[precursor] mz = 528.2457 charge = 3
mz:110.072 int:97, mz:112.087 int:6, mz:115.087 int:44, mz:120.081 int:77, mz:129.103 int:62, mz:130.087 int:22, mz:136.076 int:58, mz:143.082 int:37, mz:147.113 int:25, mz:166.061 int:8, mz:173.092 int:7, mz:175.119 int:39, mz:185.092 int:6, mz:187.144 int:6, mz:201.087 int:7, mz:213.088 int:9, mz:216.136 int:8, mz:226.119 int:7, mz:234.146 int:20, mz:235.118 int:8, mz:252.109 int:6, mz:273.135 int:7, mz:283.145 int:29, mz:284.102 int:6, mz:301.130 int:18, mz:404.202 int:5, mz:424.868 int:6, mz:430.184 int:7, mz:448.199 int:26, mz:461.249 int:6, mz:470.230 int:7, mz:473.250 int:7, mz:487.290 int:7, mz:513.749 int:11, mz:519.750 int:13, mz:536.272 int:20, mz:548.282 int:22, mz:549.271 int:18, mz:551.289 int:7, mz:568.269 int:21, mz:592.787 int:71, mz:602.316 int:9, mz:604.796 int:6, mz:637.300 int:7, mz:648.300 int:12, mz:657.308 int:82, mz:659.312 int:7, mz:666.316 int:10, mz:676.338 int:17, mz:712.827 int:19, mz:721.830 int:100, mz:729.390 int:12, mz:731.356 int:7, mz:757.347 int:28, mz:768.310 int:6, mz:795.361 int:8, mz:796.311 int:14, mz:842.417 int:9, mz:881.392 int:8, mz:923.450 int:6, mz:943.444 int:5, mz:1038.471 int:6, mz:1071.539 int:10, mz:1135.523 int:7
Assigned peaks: Imm-H = 110.072, Imm-F = 120.081, y1-H2O = 129.103, Imm-Y = 136.076, a2 = 283.145, b3 = 448.199, y1 = 147.113, y1-NH3 = 130.087, y10++ = 568.269, y10-CH4SO++ = 536.272, y2 = 234.146, y9++ = 519.750, y6-H2O = 648.300, y10-CH4SO = 1071.539, y6 = 666.316, y6-CH4SO = 602.316, y7 = 795.361, y2-H2O = 216.136, y10 = 1135.523, y5 = 551.289, b3-H2O = 430.184, y5-CH4SO = 487.290, y7-CH4SO = 731.356, y11+++ = 424.868, y8 = 923.450, y9 = 1038.471
First choice: FYHPDKEDGM[+15.9949]LSK (0.99)
Formula: C70H103N17O23S
Monoisotopic mass: 1581.7133 Da
Error: +1.2 ppm
Intensity explained: 46%
Cleavages seen: 9 of 12
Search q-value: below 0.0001
Residues whose order the peaks leave open: F1-Y2, G9-L11

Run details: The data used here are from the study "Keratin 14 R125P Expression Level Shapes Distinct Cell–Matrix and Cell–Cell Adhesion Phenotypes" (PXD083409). Sample source (organism): Homo sapiens. Sample conditions: material: integrin adhesion complexes from keratinocytes; time: 72 h culture; extract: DTBP-crosslinked integrin adhesion complex isolation, in-gel trypsin digestion. The enzyme used for digestion was trypsin. Which instrument? Q Exactive HF.